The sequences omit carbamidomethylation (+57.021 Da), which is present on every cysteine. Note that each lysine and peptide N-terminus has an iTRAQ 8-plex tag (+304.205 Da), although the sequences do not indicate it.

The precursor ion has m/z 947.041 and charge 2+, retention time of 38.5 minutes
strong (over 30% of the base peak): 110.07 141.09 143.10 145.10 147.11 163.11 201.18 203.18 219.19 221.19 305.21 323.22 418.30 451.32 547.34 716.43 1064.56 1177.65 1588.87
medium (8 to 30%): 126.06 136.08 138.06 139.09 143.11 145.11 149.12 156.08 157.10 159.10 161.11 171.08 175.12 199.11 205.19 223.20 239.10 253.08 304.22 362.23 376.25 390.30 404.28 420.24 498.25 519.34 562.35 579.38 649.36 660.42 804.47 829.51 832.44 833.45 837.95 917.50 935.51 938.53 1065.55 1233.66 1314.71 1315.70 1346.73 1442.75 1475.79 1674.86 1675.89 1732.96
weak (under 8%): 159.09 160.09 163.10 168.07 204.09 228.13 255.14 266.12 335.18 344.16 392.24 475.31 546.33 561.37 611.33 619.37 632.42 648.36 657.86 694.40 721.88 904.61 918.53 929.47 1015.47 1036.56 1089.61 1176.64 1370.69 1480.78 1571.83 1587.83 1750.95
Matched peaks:
451.32  y1
579.38  y2
716.43  y3
829.51  y4
1089.61  y6
1176.64  y7
1233.66  y8
1346.73  y9
1475.79  y10
418.30  b1
547.34  b2
660.42  b3
804.47  b5
935.51  b6
1064.56  b7
1177.65  b8
1314.71  b9
657.86  b9++
1442.75  b10
721.88  b10++
561.37  y2-H2O
562.35  y2-NH3
917.50  b6-H2O
390.30  a1
519.34  a2
632.42  a3
938.53  p-NH3++
110.07  H immonium
Call: LELGSMEIHQK (prob. 99%)
Elemental formula: C69[13C]14H141N21[15N]2O24S
Theoretical neutral mass: 1892.0651 Da
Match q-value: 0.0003
From protein: serine C-palmitoyltransferase (C7M84_016619, A0A423U9G6)

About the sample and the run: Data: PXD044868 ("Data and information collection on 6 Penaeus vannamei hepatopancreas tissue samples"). In terms of species, the sample is from Penaeus vannamei. Sample conditions: material: hepatopancreas; treatment: white spot syndrome virus infection; time: 12 h post infection. Digestion of the proteins employed trypsin. The instrument used was Q Exactive HF.